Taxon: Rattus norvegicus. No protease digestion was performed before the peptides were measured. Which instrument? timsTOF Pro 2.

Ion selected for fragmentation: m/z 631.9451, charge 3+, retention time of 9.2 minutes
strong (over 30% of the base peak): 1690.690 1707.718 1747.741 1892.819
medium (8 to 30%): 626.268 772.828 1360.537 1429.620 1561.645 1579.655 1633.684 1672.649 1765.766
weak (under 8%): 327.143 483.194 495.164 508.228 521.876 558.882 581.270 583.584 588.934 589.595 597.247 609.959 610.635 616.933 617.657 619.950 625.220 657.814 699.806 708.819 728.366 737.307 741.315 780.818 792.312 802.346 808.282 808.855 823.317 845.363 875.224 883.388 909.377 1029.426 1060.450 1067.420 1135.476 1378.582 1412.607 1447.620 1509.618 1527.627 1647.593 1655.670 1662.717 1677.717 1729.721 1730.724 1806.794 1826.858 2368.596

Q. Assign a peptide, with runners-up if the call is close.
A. SVYDDTKNHRESNSNQ, probability 99%

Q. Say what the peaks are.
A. 657.814 is y11++, 1429.620 is y12+, 772.828 is y13++, 1707.718 is y14+, 1806.794 is y15+, 1060.450 is b9+, 1633.684 is b14+, 1747.741 is b15+, 1067.420 is y9-H2O+, 1412.607 is y12-NH3+, 1527.627 is y13-NH3+, 1690.690 is y14-NH3+, 845.363 is y14-H2O++, 792.312 is b7-NH3+, 808.855 is b14-NH3++, 1729.721 is b15-H2O+, 1730.724 is b15-NH3+, 626.268 is precursor-NH3+++, 495.164 is internal YDDT

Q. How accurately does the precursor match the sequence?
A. That is an error of -6.0 ppm, since the calculated m/z is 631.9489.

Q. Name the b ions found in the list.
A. b9, b14 and b15.

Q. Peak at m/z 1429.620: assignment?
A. The peak at m/z 1429.620 comes from y12+, that is, the last 12 residues (DTKNHRESNSNQ), charge 1+.